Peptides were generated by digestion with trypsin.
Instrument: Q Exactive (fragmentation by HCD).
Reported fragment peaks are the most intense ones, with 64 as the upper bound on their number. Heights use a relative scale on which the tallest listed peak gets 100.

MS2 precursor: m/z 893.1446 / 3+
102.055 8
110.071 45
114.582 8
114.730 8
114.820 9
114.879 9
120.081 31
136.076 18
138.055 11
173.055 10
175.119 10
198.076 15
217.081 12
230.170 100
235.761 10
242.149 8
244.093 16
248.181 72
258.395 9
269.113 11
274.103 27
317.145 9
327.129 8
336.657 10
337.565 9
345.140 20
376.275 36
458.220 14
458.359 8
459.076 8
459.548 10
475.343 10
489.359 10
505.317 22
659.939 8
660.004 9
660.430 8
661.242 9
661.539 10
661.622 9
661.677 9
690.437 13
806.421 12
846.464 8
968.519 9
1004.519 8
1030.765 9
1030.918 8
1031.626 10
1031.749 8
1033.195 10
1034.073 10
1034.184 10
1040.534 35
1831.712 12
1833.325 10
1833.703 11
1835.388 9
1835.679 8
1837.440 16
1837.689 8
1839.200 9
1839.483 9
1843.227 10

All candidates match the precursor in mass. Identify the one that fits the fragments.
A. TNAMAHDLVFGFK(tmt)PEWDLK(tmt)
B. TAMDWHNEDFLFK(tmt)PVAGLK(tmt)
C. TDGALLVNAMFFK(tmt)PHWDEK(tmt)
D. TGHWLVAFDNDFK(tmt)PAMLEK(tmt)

TDGALLVNAMFFK(tmt)PHWDEK(tmt), choice C.

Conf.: 99%
Fragment annotation: y1 376.275; y2 505.317; y4 806.421; y6 1040.534; y9 2+ 846.464; y12 2+ 1004.519; b2 217.081; b3 274.103; b4 345.140; b5 458.220; b4-H2O 327.129; a4 317.145; internal GAL 242.149; internal DGA 244.093; imm(E) 102.055; imm(H) 110.071; imm(F) 120.081; tag ion 230.170